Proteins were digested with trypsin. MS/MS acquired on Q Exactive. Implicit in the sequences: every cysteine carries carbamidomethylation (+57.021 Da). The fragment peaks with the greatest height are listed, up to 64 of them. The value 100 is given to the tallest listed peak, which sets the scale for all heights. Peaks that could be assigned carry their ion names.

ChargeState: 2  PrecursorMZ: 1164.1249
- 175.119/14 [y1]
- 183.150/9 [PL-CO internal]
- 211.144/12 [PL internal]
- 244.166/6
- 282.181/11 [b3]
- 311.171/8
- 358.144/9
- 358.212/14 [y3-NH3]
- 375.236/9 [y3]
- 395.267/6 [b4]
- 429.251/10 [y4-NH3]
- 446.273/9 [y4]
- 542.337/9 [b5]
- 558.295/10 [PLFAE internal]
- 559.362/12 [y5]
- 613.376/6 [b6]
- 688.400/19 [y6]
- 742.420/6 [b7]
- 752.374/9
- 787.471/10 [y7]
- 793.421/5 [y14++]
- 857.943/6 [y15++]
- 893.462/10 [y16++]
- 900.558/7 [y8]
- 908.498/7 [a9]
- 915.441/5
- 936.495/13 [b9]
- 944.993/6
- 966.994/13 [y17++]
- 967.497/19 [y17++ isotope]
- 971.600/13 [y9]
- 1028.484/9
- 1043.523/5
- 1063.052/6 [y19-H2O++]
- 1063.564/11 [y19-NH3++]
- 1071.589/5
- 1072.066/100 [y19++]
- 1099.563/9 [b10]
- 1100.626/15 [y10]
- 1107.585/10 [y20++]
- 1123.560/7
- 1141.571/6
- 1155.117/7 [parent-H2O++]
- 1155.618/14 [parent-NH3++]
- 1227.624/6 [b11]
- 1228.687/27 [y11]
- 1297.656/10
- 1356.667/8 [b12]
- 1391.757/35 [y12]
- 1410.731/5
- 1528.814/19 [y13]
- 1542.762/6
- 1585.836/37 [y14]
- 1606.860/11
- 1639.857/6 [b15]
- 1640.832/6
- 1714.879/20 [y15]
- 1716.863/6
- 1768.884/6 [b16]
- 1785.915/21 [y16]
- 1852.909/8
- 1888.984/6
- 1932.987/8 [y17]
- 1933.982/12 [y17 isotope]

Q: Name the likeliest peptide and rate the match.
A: LAPLFAEGHYQEALVELASLR
Assignment confidence: firm